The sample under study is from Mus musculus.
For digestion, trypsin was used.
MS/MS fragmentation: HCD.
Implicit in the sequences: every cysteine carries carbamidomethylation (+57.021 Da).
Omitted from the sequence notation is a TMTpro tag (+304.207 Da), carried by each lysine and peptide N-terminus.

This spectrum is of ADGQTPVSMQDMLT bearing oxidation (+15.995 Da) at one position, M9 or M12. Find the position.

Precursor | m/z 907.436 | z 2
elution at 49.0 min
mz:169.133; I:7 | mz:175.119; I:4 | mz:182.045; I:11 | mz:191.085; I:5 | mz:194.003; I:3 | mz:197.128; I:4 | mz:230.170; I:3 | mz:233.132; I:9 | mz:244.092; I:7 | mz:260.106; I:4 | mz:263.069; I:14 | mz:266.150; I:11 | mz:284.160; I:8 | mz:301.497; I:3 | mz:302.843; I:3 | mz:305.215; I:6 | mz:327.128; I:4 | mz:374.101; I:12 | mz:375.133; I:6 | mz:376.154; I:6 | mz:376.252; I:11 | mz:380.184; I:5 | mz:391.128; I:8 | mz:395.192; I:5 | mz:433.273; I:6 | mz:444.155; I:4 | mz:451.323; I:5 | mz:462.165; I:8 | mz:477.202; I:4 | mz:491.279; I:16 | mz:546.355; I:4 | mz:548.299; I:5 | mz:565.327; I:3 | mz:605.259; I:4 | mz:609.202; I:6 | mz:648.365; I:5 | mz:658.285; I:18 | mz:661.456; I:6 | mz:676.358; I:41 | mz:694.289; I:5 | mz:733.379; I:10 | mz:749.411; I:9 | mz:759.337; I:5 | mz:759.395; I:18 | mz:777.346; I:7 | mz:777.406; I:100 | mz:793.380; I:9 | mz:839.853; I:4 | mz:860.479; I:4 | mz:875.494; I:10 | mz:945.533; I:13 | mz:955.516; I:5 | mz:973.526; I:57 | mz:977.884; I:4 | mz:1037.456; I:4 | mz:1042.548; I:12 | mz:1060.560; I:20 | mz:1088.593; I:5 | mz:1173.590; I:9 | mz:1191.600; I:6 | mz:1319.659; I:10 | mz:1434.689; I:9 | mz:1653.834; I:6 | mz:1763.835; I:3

The modification resides on M12; written in full, ADGQTPVSMQDM(+15.99)LT. For b(9) at 1191.600, b(10) at 1319.659 and b(11) at 1434.689, M12 gives a match and placement on M9 gives none.

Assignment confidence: very strong, 99%
Assigned peaks: y(3) = 380.184 | y(9) = 1037.456 | b(1) = 376.252 | b(2) = 491.279 | b(3) = 548.299 | b(4) = 676.358 | b(5) = 777.406 | b(7) = 973.526 | b(8) = 1060.560 | b(9) = 1191.600 | b(10) = 1319.659 | b(11) = 1434.689 | y(4)-18 = 477.202 | y(5)-18 = 605.259 | y(7)-64 = 777.346 | b(5)-18 = 759.395 | b(7)-18 = 955.516 | b(8)-18 = 1042.548 | b(9)-18 = 1173.590 | a(4) = 648.365 | a(5) = 749.411 | a(7) = 945.533 | internal PV-28 = 169.133 | internal PV = 197.128 | internal QD = 244.092 | internal MQ = 260.106 | internal DM(+15.99) = 263.069 | internal PVS-18 = 266.150 | internal PVS = 284.160 | internal MQD = 375.133 | internal DM(+15.99)L = 376.154 | internal QDM(+15.99) = 391.128 | internal SMQD = 462.165 | internal PVSMQD = 658.285 | cleaved tag = 305.215